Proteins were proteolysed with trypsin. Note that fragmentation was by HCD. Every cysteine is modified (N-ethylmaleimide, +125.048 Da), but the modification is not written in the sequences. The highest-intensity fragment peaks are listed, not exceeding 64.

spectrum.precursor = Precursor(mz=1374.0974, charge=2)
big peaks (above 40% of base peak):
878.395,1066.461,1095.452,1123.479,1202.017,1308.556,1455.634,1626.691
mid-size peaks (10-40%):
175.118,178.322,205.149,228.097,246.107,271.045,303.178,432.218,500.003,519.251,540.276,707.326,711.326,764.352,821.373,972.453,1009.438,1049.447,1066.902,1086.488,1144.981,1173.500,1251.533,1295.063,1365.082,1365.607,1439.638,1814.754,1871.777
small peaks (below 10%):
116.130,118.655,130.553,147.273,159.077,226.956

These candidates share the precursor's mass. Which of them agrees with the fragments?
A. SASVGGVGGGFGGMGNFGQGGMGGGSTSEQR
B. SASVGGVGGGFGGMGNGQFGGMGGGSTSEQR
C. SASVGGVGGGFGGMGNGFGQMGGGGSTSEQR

Option A. Totals of matched b and y ions: 25 for A, 23 for B and 21 for C.

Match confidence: 99%
Ion assignments:
| m/z | ion |
|---|---|
| 159.077 | b2+ |
| 175.118 | y1+ |
| 228.097 | b3-H2O+ |
| 246.107 | b3+ |
| 303.178 | y2+ |
| 432.218 | y3+ |
| 519.251 | y4+ |
| 540.276 | b7-H2O+ |
| 707.326 | y6+ |
| 764.352 | y7+ |
| 821.373 | y8+ |
| 878.395 | y9+ |
| 972.453 | b13-H2O+ |
| 1009.438 | y10+ |
| 1049.447 | y11-NH3+ |
| 1066.461 | y11+ |
| 1095.452 | y24++ |
| 1123.479 | y12+ |
| 1144.981 | y25++ |
| 1173.500 | y26++ |
| 1202.017 | y27++ |
| 1251.533 | y13+ |
| 1295.063 | y29++ |
| 1308.556 | y14+ |
| 1365.082 | parent-H2O++ |
| 1439.638 | b17+ |
| 1455.634 | y15+ |
| 1626.691 | y17+ |
| 1814.754 | y19+ |
| 1871.777 | y20+ |